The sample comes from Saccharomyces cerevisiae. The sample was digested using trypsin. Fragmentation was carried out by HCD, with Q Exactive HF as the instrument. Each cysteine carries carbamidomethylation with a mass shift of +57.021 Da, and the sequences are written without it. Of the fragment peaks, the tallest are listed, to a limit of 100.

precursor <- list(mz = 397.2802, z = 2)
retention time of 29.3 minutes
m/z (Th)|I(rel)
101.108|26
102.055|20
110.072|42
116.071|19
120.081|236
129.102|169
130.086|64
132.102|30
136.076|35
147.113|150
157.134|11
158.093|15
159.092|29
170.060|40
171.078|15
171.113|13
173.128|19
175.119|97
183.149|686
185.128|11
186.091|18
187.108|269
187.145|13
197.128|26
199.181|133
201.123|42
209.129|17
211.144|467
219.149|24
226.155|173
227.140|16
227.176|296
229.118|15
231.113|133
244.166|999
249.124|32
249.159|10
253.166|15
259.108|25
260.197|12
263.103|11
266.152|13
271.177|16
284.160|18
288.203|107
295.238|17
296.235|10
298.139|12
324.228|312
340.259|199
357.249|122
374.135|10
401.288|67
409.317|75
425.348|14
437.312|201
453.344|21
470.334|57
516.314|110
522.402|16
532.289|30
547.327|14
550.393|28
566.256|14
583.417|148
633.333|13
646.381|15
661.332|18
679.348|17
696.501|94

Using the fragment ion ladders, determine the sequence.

For the precursor at m/z 397.2802 in charge state 2+, the neutral mass is 792.546 Da.

y series, reading in from the C-terminus, initial value water plus a proton (19.018):
y1 147.113: +128.095 = K
y2 244.166: +97.053 = P
y3 357.249: +113.083 = L/I
y4 470.334: +113.085 = L/I
y5 583.417: +113.083 = L/I
y6 696.501: +113.084 = L/I
Delta mass, final y ion to intact peptide (MH+): 97.05 = P

b fragments, read from the N-terminus, starting with one proton (1.007):
b2 211.144: +210.137 = possibly L/I + P
b3 324.228: +113.084 = L/I
b4 437.312: +113.084 = L/I
b5 550.393: +113.081 = L/I
How far from the last b ion to MH+ minus water? 225.15 = possibly K + P

Spectrum assigned to PLIIIPK (calc. 792.547 Da). The ladders do not distinguish L from I.

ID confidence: 0.99
What each peak is:
m/z 147.11: y1 +K
m/z 244.17: y2 +P
m/z 357.25: y3 +I
m/z 470.33: y4 +I
m/z 583.42: y5 +I
m/z 696.50: y6 +L
m/z 211.14: b2 +PL
m/z 324.23: b3 +I
m/z 437.31: b4 +I
m/z 550.39: b5 +I
m/z 129.10: y1-H2O
m/z 130.09: y1-NH3
m/z 226.16: y2-H2O
m/z 227.14: y2-NH3
m/z 183.15: a2
m/z 296.24: a3
m/z 409.32: a4
m/z 522.40: a5
m/z 199.18: internal-LI-CO
m/z 227.18: internal-LI
m/z 340.26: internal-LII
m/z 453.34: internal-LIII
m/z 101.11: imm K